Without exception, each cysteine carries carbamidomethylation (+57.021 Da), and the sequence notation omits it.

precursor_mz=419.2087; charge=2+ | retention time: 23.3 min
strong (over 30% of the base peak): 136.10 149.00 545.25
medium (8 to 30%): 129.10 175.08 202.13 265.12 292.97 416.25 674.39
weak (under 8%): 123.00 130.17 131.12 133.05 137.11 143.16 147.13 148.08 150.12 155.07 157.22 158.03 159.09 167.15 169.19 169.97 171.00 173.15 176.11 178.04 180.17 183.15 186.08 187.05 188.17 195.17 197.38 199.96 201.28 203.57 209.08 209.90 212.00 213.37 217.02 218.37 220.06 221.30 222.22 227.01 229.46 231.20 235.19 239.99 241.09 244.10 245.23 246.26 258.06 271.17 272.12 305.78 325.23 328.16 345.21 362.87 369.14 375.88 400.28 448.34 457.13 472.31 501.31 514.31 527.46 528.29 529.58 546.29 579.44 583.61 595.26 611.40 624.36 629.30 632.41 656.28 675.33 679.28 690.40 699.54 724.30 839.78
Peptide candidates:
1. YEEAGIR - confident, 99%
Formula: C36H56N10O13
Monoisotopic mass: 836.4028 Da
Error: +0.0 ppm
Explained intensity: 29%
Bond coverage: 5 of 6
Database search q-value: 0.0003
Organism: Mycolicibacterium smegmatis
Neutral mass: 836.403 Da
Stretches of unproven order: G5-I6
Peak labels: 175.08 is y1, 265.12 is a2, 271.17 is y2-NH3, 292.97 is b2, 328.16 is y3-NH3, 345.21 is y3, 416.25 is y4, 545.25 is y5, 546.29 is y5 13C, 656.28 is y6-H2O, 674.39 is y6, 675.33 is y6 13C

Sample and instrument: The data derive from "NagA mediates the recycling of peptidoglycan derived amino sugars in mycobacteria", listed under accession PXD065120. The sample was prepared from Mycolicibacterium smegmatis. Sample conditions: material: whole cells; medium: Middlebrook 7H9; time: mid-exponential phase (OD600 0.8); genotype: nagA deletion mutant. Digestion was done with trypsin. The data come from Orbitrap Fusion. Low-resolution MS/MS; allow 0.5 m/z on fragment masses.